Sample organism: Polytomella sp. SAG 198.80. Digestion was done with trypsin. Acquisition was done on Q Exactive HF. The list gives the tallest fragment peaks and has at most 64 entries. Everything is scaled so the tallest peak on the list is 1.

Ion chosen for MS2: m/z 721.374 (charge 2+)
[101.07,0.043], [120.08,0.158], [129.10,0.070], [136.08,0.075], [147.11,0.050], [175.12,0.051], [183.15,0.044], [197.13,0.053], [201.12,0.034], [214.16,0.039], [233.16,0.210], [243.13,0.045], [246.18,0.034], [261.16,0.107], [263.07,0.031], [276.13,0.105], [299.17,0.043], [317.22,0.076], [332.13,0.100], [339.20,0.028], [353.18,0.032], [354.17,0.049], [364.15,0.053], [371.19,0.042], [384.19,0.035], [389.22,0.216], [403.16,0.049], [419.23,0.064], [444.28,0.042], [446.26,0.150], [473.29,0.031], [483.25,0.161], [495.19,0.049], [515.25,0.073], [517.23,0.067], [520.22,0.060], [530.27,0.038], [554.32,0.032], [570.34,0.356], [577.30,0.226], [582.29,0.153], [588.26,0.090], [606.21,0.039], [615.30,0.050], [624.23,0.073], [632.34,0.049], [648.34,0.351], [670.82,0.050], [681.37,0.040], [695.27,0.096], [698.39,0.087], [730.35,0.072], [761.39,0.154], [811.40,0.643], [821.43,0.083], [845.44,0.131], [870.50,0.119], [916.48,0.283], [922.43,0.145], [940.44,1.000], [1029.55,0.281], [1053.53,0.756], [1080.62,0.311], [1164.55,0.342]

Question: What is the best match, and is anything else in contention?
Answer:
- LFQIEYAMEAVK (very strong)

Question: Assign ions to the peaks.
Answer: Imm-Q (101.07), Imm-F (120.08), y1-H2O (129.10), Imm-Y (136.08), y1 (147.11), a2 (233.16), y2 (246.18), b2 (261.16), FQ internal (276.13), y3 (317.22), AME internal (332.13), EYA internal (364.15), b3 (389.22), AMEA internal (403.16), y4 (446.26), EYAM internal (495.19), y5 (577.30), y10-H2O^2 (582.29), y6 (648.34), y7 (811.40), y8-H2O (922.43), y8 (940.44), y9 (1053.53), y10-NH3 (1164.55)

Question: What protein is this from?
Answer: Proteasome subunit alpha type (PPAR00522_LOCUS9198, A0A7S0V2Z9, Polytomella parva), residues 19 to 30.

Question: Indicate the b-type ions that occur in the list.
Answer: b2 and b3.